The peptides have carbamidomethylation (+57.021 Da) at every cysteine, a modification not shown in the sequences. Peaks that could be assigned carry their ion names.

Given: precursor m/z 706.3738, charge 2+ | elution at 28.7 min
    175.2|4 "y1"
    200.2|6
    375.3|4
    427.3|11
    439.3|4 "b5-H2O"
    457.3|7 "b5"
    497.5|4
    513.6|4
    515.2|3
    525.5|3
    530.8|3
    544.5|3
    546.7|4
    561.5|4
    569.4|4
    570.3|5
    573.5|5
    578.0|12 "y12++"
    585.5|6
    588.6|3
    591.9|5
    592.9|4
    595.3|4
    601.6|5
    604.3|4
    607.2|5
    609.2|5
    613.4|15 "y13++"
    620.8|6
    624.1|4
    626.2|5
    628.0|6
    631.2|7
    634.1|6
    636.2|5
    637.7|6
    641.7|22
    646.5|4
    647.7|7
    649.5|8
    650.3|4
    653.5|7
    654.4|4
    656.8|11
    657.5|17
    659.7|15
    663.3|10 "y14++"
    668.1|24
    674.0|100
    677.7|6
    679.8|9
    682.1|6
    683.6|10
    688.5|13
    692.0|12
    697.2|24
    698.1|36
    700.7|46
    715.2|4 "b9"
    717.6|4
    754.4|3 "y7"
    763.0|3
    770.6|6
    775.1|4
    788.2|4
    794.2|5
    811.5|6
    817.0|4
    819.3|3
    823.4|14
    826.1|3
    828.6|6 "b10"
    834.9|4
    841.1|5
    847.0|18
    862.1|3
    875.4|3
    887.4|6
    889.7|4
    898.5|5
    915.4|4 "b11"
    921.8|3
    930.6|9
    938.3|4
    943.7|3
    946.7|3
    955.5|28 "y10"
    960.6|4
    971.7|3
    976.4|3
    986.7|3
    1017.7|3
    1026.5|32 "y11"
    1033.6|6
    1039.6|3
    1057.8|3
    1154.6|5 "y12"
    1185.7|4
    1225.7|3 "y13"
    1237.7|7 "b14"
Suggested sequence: SVAKAGSGGLSGHQR (firm, 99%)
PTMs: none; Precursor mass error: +0.2 ppm; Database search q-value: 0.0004; From protein: Spastin (SPAST, A0ABM5FTW2); Position in protein: 248-262; Observed mass: 1410.733 Da

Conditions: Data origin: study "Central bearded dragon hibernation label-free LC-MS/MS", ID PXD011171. Sample: Pogona vitticeps. The study profiles transcriptome and proteome changes across the hibernation season in a reptile, the central bearded dragon. Brain, heart and skeletal muscle were taken from three male animals per time point; proteomics compared late hibernation with 2 months post-arousal using label-free quantification. The enzyme used for digestion was trypsin. Recorded on Orbitrap Fusion Lumos. Fragments were measured at unit resolution, so match them within 0.5 m/z.